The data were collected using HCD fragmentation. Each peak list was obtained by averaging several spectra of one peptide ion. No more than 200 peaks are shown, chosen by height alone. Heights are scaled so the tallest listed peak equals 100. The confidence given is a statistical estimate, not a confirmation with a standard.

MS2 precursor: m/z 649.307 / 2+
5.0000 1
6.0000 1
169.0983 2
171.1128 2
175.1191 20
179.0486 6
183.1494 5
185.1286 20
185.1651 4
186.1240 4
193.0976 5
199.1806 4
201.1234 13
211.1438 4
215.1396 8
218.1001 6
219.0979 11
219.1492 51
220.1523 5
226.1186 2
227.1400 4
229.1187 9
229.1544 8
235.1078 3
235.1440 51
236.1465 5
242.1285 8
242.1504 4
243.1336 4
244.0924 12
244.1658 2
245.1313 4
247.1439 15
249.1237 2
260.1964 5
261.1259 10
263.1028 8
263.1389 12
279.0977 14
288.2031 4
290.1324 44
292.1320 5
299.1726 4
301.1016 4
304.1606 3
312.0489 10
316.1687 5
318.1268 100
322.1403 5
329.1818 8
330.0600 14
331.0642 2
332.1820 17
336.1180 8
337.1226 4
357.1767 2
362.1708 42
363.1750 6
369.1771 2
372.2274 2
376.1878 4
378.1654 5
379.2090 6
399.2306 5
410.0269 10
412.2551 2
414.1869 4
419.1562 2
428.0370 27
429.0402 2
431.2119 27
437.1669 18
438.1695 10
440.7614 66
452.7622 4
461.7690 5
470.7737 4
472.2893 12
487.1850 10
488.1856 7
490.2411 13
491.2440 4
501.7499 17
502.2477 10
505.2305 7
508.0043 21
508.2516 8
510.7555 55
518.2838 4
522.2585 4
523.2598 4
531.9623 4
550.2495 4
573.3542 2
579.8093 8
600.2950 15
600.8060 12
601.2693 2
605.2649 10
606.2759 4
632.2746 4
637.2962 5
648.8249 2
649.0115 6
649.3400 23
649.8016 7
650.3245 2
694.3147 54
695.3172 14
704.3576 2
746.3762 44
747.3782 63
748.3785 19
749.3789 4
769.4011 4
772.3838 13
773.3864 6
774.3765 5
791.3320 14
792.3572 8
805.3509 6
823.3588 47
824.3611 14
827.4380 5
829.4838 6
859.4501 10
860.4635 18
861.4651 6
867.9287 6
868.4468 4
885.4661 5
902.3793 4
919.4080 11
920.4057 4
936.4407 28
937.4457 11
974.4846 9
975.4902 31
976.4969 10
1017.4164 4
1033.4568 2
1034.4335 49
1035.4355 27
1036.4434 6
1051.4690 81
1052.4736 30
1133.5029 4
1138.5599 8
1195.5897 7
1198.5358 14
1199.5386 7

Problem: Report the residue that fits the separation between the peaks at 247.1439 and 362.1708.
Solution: The difference is 115.0269, which corresponds to aspartate (D), residue mass 115.0269.

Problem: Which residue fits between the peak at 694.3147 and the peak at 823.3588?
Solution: For a gap of 129.0441, the match is glutamate (E), with residue mass 129.0426.

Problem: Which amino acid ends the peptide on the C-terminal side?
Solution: R, that is, arginine.

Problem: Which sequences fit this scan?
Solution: VFDLEGEEGFR (prob. 99%)

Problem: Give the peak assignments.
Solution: y1 = 175.1191; a2 = 219.1492; a2 13C = 220.1523; b2 = 247.1439; b3 = 362.1708; b3 13C = 363.1750; internal FDL = 376.1878; y3 = 379.2090; y4-H2O = 490.2411; y4-H2O 13C = 491.2440; internal FDLE = 505.2305; y4 = 508.2516; y5 = 637.2962; y6 = 694.3147; y6 13C = 695.3172; y7-H2O = 805.3509; y7 = 823.3588; y7 13C = 824.3611; b8 = 919.4080; b8 13C = 920.4057; y8 = 936.4407; y8 13C = 937.4457; y9-H2O = 1033.4568; y9-NH3 = 1034.4335; y9-NH3 13C = 1035.4355; y9-NH3 13C2 = 1036.4434; y9 = 1051.4690; y9 13C = 1052.4736; y10 = 1198.5358; y10 13C = 1199.5386

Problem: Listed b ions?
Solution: b2, b3 and b8.